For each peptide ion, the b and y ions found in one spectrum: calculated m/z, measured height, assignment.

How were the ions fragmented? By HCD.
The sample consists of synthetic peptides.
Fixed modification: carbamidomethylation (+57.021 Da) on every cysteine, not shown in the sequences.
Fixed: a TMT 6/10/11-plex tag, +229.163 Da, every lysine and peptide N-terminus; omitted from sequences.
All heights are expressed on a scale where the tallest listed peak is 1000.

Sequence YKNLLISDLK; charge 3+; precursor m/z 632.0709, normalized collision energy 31
  375.749 -> I=60 [b2²⁺]
  376.276 -> I=150 [y1]
  393.234 -> I=40 [b1]
  432.771 -> I=100 [b3²⁺]
  489.313 -> I=340 [b4²⁺]
  489.360 -> I=220 [y2]
  545.855 -> I=1000 [b5²⁺]
  602.397 -> I=640 [b6²⁺]
  604.387 -> I=130 [y3]
  645.913 -> I=170 [b7²⁺]
  691.419 -> I=580 [y4]
  703.426 -> I=520 [b8²⁺]
  751.490 -> I=50 [y9²⁺]
  759.968 -> I=70 [b9²⁺]
  804.503 -> I=420 [y5]
  864.534 -> I=20 [b3]
  917.587 -> I=180 [y6]
  977.618 -> I=30 [b4]
  1090.703 -> I=50 [b5]
  1144.714 -> I=20 [y8]
  1203.786 -> I=20 [b6]
  1405.846 -> I=30 [b8]

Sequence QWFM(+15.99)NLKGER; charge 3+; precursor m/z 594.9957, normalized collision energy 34
  120.081 -> I=222 [imm. F]
  175.119 -> I=1000 [y1]
  358.229 -> I=667 [b1]
  361.183 -> I=111 [y3]
  416.266 -> I=111 [y5²⁺]
  473.288 -> I=222 [y6²⁺]
  544.308 -> I=444 [b2]
  691.377 -> I=333 [b3]
  711.902 -> I=111 [b7²⁺]
  713.379 -> I=222 [y9²⁺]
  804.934 -> I=333 [b9²⁺]

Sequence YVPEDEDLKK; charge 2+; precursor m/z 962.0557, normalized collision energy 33
  376.276 -> I=120 [y1]
  393.234 -> I=730 [b1]
  492.302 -> I=1000 [b2]
  545.847 -> I=110 [y5²⁺]
  603.361 -> I=30 [y6²⁺]
  716.408 -> I=310 [y8²⁺]
  718.397 -> I=50 [b4]
  733.534 -> I=60 [y2]
  765.943 -> I=150 [y9²⁺]
  774.422 -> I=60 [b9²⁺]
  833.424 -> I=200 [b5]
  846.618 -> I=340 [y3]
  1077.494 -> I=190 [b7]
  1090.687 -> I=190 [y5]
  1190.578 -> I=20 [b8]
  1205.714 -> I=50 [y6]
  1334.757 -> I=20 [y7]
  1431.810 -> I=690 [y8]
  1530.878 -> I=70 [y9]

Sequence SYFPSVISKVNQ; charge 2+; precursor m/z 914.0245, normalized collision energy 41
  147.076 -> I=10 [y1]
  261.119 -> I=20 [y2]
  317.202 -> I=780 [b1]
  480.266 -> I=1000 [b2]
  627.334 -> I=770 [b3]
  717.446 -> I=120 [y4]
  724.387 -> I=40 [b4]
  734.434 -> I=120 [b9²⁺]
  783.968 -> I=30 [b10²⁺]
  804.478 -> I=300 [y5]
  811.419 -> I=300 [b5]
  840.990 -> I=50 [b11²⁺]
  910.487 -> I=280 [b6]
  917.562 -> I=170 [y6]
  1016.630 -> I=40 [y7]
  1023.571 -> I=140 [b7]
  1103.662 -> I=40 [y8]
  1110.603 -> I=80 [b8]
  1200.715 -> I=220 [y9]
  1347.783 -> I=50 [y10]
  1510.847 -> I=20 [y11]

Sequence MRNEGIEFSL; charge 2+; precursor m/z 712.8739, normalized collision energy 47
  132.102 -> I=639 [y1]
  219.134 -> I=778 [y2]
  361.211 -> I=389 [b1]
  366.202 -> I=97 [y3]
  409.213 -> I=1000 [b5²⁺]
  465.755 -> I=375 [b6²⁺]
  517.312 -> I=306 [b2]
  530.276 -> I=694 [b7²⁺]
  631.355 -> I=125 [b3]
  760.397 -> I=236 [b4]
  817.419 -> I=569 [b5]
  930.503 -> I=181 [b6]
  1059.545 -> I=181 [b7]

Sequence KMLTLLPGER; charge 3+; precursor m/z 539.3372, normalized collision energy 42
  175.119 -> I=870 [y1]
  229.622 -> I=40 [y4²⁺]
  294.218 -> I=330 [b1²⁺]
  304.162 -> I=30 [y2]
  359.738 -> I=360 [b2²⁺]
  361.183 -> I=60 [y3]
  416.280 -> I=430 [b3²⁺]
  458.236 -> I=590 [y4]
  466.804 -> I=1000 [b4²⁺]
  523.346 -> I=560 [b5²⁺]
  571.320 -> I=130 [y5]
  579.888 -> I=170 [b6²⁺]
  587.428 -> I=90 [b1]
  656.925 -> I=20 [b8²⁺]
  684.404 -> I=110 [y6]
  718.469 -> I=40 [b2]
  785.452 -> I=190 [y7]
  831.553 -> I=40 [b3]
  898.536 -> I=80 [y8]
  932.600 -> I=60 [b4]
  1029.576 -> I=110 [y9]
  1045.684 -> I=40 [b5]
  1158.768 -> I=10 [b6]

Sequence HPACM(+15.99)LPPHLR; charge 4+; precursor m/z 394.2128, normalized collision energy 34
  175.119 -> I=440 [y1]
  184.118 -> I=100 [b1²⁺]
  207.127 -> I=20 [y5³⁺]
  213.135 -> I=30 [y3²⁺]
  232.645 -> I=60 [b2²⁺]
  261.661 -> I=90 [y4²⁺]
  268.163 -> I=190 [b3²⁺]
  288.203 -> I=210 [y2]
  310.187 -> I=310 [y5²⁺]
  348.178 -> I=800 [b4²⁺]
  366.729 -> I=20 [y6²⁺]
  367.229 -> I=980 [b1]
  403.207 -> I=40 [y10³⁺]
  421.696 -> I=480 [b5²⁺]
  425.262 -> I=350 [y3]
  478.238 -> I=70 [b6²⁺]
  522.315 -> I=1000 [y4]
  535.319 -> I=120 [b3]
  619.367 -> I=640 [y5]
  695.350 -> I=40 [b4]
  732.452 -> I=80 [y6]
  842.385 -> I=10 [b5]

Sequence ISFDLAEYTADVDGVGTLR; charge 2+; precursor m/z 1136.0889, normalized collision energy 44
  175.119 -> I=440 [y1]
  288.203 -> I=90 [y2]
  343.254 -> I=430 [b1]
  389.251 -> I=30 [y3]
  430.286 -> I=250 [b2]
  446.272 -> I=70 [y4]
  545.341 -> I=20 [y5]
  577.355 -> I=70 [b3]
  602.362 -> I=1000 [y6]
  692.382 -> I=900 [b4]
  717.389 -> I=30 [y7]
  805.466 -> I=220 [b5]
  816.457 -> I=250 [y8]
  876.503 -> I=200 [b6]
  931.484 -> I=20 [y9]
  1002.521 -> I=20 [y10]
  1005.545 -> I=190 [b7]
  1103.569 -> I=20 [y11]
  1168.609 -> I=40 [b8]
  1266.632 -> I=30 [y12]
  1466.712 -> I=20 [y14]
  1579.796 -> I=30 [y15]

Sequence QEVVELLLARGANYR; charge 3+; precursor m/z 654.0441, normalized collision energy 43
  175.119 -> I=580 [y1]
  338.182 -> I=90 [y2]
  358.229 -> I=360 [b1]
  368.696 -> I=10 [y6²⁺]
  404.215 -> I=40 [y7²⁺]
  452.225 -> I=40 [y3]
  460.757 -> I=30 [y8²⁺]
  487.271 -> I=910 [b2]
  523.262 -> I=50 [y4]
  573.841 -> I=180 [y10²⁺]
  580.284 -> I=370 [y5]
  586.340 -> I=860 [b3]
  638.362 -> I=40 [y11²⁺]
  685.408 -> I=580 [b4]
  687.896 -> I=50 [y12²⁺]
  736.385 -> I=10 [y6]
  737.430 -> I=80 [y13²⁺]
  801.952 -> I=60 [y14²⁺]
  807.422 -> I=30 [y7]
  811.975 -> I=50 [b13²⁺]
  814.451 -> I=1000 [b5]
  920.506 -> I=30 [y8]
  927.535 -> I=320 [b6]
  1033.590 -> I=20 [y9]
  1040.619 -> I=90 [b7]
  1153.703 -> I=20 [b8]
  1275.717 -> I=30 [y11]
  1602.896 -> I=40 [y14]

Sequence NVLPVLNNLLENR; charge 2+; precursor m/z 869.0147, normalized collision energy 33
  175.119 -> I=100 [y1]
  289.162 -> I=200 [y2]
  344.213 -> I=410 [b1]
  418.204 -> I=30 [y3]
  443.282 -> I=710 [b2]
  531.289 -> I=30 [y4]
  556.366 -> I=750 [b3]
  644.373 -> I=30 [y5]
  653.418 -> I=30 [b4]
  752.487 -> I=160 [b5]
  758.416 -> I=30 [y6]
  865.571 -> I=70 [b6]
  872.458 -> I=70 [y7]
  979.614 -> I=40 [b7]
  985.543 -> I=80 [y8]
  1084.611 -> I=40 [y9]
  1093.657 -> I=50 [b8]
  1181.664 -> I=1000 [y10]
  1206.741 -> I=40 [b9]
  1294.748 -> I=290 [y11]
  1319.825 -> I=20 [b10]
  1393.816 -> I=120 [y12]
  1448.867 -> I=40 [b11]
  1562.910 -> I=30 [b12]

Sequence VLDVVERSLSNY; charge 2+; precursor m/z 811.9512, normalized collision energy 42
  182.081 -> I=40 [y1]
  296.124 -> I=20 [y2]
  329.239 -> I=430 [b1]
  442.323 -> I=150 [b2]
  520.819 -> I=70 [b7²⁺]
  557.350 -> I=1000 [b3]
  564.335 -> I=40 [b8²⁺]
  620.877 -> I=20 [b9²⁺]
  656.418 -> I=600 [b4]
  664.393 -> I=30 [b10²⁺]
  721.414 -> I=60 [b11²⁺]
  739.373 -> I=250 [y6]
  755.486 -> I=430 [b5]
  868.416 -> I=60 [y7]
  884.529 -> I=240 [b6]
  967.484 -> I=90 [y8]
  1066.553 -> I=650 [y9]
  1181.580 -> I=140 [y10]
  1294.664 -> I=320 [y11]

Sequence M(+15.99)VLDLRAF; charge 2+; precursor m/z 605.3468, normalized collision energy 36
  166.086 -> I=40 [y1]
  237.123 -> I=50 [y2]
  377.206 -> I=30 [b1]
  393.224 -> I=30 [y3]
  476.274 -> I=20 [b2]
  487.289 -> I=40 [b6²⁺]
  506.309 -> I=1000 [y4]
  589.358 -> I=20 [b3]
  621.336 -> I=20 [y5]
  704.385 -> I=170 [b4]
  734.420 -> I=30 [y6]
  817.469 -> I=20 [b5]
  833.488 -> I=70 [y7]

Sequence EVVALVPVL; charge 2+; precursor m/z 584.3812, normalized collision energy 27
  231.170 -> I=30 [y2]
  328.223 -> I=920 [y3]
  427.292 -> I=30 [y4]
  458.281 -> I=20 [b2]
  557.350 -> I=30 [b3]
  628.387 -> I=110 [b4]
  741.471 -> I=430 [b5]
  840.539 -> I=1000 [b6]

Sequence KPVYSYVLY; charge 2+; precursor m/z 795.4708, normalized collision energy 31
  182.081 -> I=20 [y1]
  295.165 -> I=60 [y2]
  473.810 -> I=60 [b4²⁺]
  517.326 -> I=310 [b5²⁺]
  587.428 -> I=140 [b1]
  598.858 -> I=1000 [b6²⁺]
  648.392 -> I=990 [b7²⁺]
  704.934 -> I=310 [b8²⁺]
  783.549 -> I=30 [b3]
  946.613 -> I=30 [b4]
  1033.645 -> I=70 [b5]
  1196.708 -> I=100 [b6]
  1295.776 -> I=70 [b7]